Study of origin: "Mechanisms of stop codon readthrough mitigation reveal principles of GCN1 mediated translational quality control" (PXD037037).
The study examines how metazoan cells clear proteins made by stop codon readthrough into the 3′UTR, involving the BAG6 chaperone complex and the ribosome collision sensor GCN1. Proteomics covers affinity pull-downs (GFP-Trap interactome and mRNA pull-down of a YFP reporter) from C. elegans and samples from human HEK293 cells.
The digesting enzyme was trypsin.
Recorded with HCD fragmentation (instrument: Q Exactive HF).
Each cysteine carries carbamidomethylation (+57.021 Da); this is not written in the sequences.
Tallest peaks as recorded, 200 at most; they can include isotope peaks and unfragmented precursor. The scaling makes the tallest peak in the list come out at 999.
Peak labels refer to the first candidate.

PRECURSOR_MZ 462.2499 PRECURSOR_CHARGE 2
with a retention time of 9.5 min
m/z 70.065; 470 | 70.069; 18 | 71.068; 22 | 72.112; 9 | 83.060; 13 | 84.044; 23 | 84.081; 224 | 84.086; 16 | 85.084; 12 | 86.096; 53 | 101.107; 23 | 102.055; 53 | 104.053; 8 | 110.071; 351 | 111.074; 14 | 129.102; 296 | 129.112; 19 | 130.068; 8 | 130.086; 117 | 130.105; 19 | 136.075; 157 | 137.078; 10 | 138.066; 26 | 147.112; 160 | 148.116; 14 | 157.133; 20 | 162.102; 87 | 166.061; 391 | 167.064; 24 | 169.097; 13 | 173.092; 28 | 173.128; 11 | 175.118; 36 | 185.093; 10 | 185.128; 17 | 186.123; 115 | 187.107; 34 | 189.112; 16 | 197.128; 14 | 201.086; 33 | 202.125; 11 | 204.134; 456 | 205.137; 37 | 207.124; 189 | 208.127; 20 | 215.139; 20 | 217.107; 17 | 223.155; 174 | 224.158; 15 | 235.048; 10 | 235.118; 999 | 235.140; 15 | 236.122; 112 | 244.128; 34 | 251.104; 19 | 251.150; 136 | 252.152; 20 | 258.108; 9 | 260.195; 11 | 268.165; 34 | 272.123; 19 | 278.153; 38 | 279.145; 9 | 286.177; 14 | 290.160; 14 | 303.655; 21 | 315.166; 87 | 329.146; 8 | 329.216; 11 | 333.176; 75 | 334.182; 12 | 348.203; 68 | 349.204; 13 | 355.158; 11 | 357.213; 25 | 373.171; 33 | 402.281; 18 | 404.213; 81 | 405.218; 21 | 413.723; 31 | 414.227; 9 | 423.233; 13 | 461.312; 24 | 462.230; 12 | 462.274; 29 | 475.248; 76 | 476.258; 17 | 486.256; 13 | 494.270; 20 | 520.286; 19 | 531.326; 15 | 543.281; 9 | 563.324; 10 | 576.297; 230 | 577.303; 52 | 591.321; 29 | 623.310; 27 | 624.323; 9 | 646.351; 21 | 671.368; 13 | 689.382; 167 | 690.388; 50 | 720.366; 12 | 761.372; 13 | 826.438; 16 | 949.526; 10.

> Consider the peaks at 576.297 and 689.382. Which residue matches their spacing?
The residue mass of leucine or isoleucine (L/I) is 113.084, which matches the gap of 113.085.

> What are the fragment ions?
235.12 b2 | 70.07 immonium P | 204.13 y2 | 110.07 immonium H | 129.10 y1-18 | 576.30 y6 | 84.08 immonium K-17 | 207.12 a2 | 223.16 int(HI-28) | 689.38 y7 | 147.11 y1 | 251.15 int(HI) | 130.09 y1-17 | 186.12 y2-18 | 236.12 b2 M+1 | 315.17 y3-18 | 404.21 y4 | 475.25 y5 | 333.18 y3 | 348.20 b3 | 86.10 immonium L/I | 102.06 immonium E | 577.30 y6 M+1 | 690.39 y7 M+1 | 205.14 y2 M+1 | 244.13 int(TAA) | 187.11 y2-17 | 268.17 int(ITA-18) | 373.17 int(TAAE) | 201.09 int(AE) | 413.72 y8^2 | 591.32 b6 | 173.09 int(TA) | 357.21 int(ITAA) | 84.04 immonium E-18 | 101.11 immonium K | 71.07 immonium P M+1 | 405.22 y4 M+1 | 252.15 int(HI) M+1 | 208.13 a2 M+1 | 215.14 int(IT) | 272.12 int(AAE) | 520.29 b5 | 217.11 b2-18 | 826.44 y8 | 224.16 int(HI-28) M+1 | 111.07 immonium H M+1 | 286.18 int(ITA) | 148.12 y1 M+1 | 197.13 int(IT-18) | 349.20 b3 M+1 | 671.37 y7-18 | 423.23 int(HITA) | 720.37 b7 | 334.18 y3 M+1 | 85.08 immonium K-17 M+1 | 414.23 y8^2 M+1 | 258.11 int(AEG) | 329.15 int(AAEG)

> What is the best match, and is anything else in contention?
PHITAAEGK
Conf.: 99%

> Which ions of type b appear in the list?
b2, b3, b5, b6 and b7.

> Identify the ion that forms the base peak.
m/z 235.118 corresponds to b2, i.e. the first 2 residues (PH), charge 1+.

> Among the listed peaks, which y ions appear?
y1, y2, y3, y4, y5, y6, y7 and y8.

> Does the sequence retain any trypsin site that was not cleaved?
Missed cleavages: none.